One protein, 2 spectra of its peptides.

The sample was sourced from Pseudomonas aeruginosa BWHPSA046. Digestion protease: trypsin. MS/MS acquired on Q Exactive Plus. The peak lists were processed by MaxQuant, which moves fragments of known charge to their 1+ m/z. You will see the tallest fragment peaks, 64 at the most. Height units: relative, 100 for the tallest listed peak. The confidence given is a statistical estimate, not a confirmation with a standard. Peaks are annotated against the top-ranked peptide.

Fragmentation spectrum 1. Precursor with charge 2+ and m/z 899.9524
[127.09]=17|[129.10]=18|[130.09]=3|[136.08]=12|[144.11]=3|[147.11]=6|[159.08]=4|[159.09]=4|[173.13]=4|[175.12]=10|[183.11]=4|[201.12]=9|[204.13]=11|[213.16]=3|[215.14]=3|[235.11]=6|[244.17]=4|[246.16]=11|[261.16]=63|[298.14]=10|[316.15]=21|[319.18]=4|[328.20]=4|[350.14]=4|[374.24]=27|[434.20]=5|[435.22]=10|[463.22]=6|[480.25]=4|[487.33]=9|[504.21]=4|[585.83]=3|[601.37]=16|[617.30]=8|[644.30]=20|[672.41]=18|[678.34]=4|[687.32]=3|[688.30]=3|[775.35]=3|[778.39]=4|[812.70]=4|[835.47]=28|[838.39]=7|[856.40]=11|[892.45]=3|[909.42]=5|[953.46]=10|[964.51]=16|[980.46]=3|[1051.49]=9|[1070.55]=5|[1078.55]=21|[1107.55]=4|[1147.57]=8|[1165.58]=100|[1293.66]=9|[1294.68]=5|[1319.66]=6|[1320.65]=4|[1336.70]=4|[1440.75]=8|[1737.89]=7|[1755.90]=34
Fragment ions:
147.11  y1
204.13  y2
261.16  y3
374.24  y4
487.33  y5
601.37  y6
672.41  y7
835.47  y8
964.51  y9
1078.55  y10
1165.58  y11
1336.70  y12
201.12  b2
316.15  b3
463.22  b4
129.10  y1-H2O
130.09  y1-NH3
1147.57  y11-H2O
1319.66  y12-NH3
183.11  b2-H2O
298.14  b3-H2O
617.30  b5-NH3
173.13  a2
435.22  a4
235.11  YA internal
319.18  FK[Carbamyl] internal
350.14  SDF internal
434.20  DFK[Carbamyl] internal
136.08  Y immonium
Candidate: LSDFK[Carbamyl]SNEYANLIGGK - 0.90

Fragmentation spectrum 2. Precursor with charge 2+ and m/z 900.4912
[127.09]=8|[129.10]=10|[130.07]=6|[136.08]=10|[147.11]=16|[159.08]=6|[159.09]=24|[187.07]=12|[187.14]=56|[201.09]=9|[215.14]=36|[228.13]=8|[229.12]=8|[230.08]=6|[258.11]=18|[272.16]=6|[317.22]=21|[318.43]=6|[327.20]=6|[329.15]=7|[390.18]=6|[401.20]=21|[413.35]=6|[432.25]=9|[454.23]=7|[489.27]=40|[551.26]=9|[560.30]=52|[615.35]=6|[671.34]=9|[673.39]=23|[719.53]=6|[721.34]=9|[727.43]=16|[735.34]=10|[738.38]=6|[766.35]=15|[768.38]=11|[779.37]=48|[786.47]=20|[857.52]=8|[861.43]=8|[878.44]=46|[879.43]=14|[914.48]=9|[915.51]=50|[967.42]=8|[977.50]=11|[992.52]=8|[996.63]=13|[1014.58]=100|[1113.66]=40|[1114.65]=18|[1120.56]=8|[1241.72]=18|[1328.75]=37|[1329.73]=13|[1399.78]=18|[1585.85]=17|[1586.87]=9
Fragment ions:
147.11  y1
317.22  y3
432.25  y4
489.27  y5
560.30  y6
673.39  y7
786.47  y8
915.51  y9
1014.58  y10
1113.66  y11
1241.72  y12
1328.75  y13
1399.78  y14
1585.85  y16
215.14  b2
272.16  b3
401.20  b4
129.10  y1-H2O
454.23  b5-H2O
768.38  b8-H2O
187.14  a2
159.08  AS internal
187.07  GE internal
201.09  EA internal
228.13  QV internal
229.12  VE internal
230.08  GN[Deamidated]G internal
258.11  GEA internal
327.20  QVV internal
Candidate: TLGEASQVVELLAGN[Deamidated]GLK - 0.99

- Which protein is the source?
  Phosphoenolpyruvate synthase (ppsA, Q02KR1).

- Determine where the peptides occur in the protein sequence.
  LSDFKSNEYANLIGGK (576-591), TLGEASQVVELLAGNGLK (647-664).

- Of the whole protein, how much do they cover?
  Coverage 4% (34/791 residues).